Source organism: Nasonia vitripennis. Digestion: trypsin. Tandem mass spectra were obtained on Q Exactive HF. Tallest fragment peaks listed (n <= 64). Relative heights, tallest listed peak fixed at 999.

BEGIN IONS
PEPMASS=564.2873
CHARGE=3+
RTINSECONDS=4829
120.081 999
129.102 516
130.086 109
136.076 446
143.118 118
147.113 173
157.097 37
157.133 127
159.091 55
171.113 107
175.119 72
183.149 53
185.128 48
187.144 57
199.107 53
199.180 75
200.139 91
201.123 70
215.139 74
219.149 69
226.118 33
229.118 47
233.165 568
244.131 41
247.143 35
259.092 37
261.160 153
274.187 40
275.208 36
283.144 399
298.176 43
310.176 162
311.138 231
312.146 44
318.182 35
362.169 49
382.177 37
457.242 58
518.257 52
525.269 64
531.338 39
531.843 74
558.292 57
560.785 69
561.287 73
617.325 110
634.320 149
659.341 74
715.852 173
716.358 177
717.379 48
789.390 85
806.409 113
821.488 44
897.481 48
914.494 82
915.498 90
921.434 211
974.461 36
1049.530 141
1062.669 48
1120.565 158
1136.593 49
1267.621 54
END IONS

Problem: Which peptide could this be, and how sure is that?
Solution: LFYFAKDFTTFYK
Match probability: 99%

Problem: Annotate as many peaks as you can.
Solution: y1 147.11; y2 310.18; y3 457.24; y4 558.29; y5 659.34; y6 806.41; y7 921.43; y8 1049.53; y8(2+) 525.27; y9 1120.57; y9(2+) 560.79; y10(2+) 634.32; y11(2+) 715.85; y12(2+) 789.39; b2 261.16; y1-H2O 129.10; y1-NH3 130.09; a2 233.17; int(AK) 200.14; int(KD) 244.13; int(FY-CO) 283.14; int(FY) 311.14; int(YFA) 382.18; imm. F 120.08; imm. Y 136.08; y9(2+)+i 561.29; y11(2+)+i 716.36

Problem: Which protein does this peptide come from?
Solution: Uncharacterized protein (100118531, A0A7M6UVR8), residues 114 to 126 (shared; other genes: 1).

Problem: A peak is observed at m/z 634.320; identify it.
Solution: m/z 634.320, ion y10(2+), the last 10 residues (FAKDFTTFYK), charge 2+.

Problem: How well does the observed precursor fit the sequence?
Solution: Compared with the calculated m/z (564.2887), the error amounts to -2.5 ppm.